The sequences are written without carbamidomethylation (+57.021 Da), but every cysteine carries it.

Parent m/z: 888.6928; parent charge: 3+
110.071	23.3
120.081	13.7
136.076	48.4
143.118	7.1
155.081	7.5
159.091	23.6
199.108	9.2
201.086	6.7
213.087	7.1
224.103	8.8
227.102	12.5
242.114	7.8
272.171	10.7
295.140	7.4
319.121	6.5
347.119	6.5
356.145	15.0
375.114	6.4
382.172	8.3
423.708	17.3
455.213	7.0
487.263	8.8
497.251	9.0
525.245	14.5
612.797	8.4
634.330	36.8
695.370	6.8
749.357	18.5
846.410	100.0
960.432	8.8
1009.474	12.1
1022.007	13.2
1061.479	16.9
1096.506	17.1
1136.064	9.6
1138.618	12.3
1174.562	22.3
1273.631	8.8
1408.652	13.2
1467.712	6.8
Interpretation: DGSDYEGWCWPGSASYPDFTNPR
Assignment confidence: 90%
PTMs: only the fixed ones
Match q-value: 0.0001
Source protein: Neutral alpha-glucosidase AB (Ganab, Q8BHN3)
Position in protein: 494-516
Species: Mus musculus
Neutral mass: 2663.057 Da
Residues the ladder does not order: D1-D4, Y5-W10, P11-A14, T20-N21, P22-R23
Ions assigned: 846.410 (y7), 136.076 (immonium Y), 634.330 (y5), 159.091 (immonium W), 749.357 (y6), 423.708 (y7^2+), 1096.506 (y9), 120.081 (immonium F), 1408.652 (y13), 1009.474 (y8), 272.171 (y2), 224.103 (internal PGS-H2O), 487.263 (y4), 242.114 (internal PGS), 155.081 (internal PG), 213.087 (internal PD), 347.119 (a4), 375.114 (b4)

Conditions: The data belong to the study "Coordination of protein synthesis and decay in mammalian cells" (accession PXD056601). Source organism: Mus musculus. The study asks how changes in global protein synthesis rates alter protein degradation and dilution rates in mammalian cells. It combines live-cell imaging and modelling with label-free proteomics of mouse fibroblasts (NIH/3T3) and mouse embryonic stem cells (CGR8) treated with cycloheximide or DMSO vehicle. Peptides were produced with trypsin as the protease. Data were collected with HCD fragmentation on Orbitrap Exploris 480.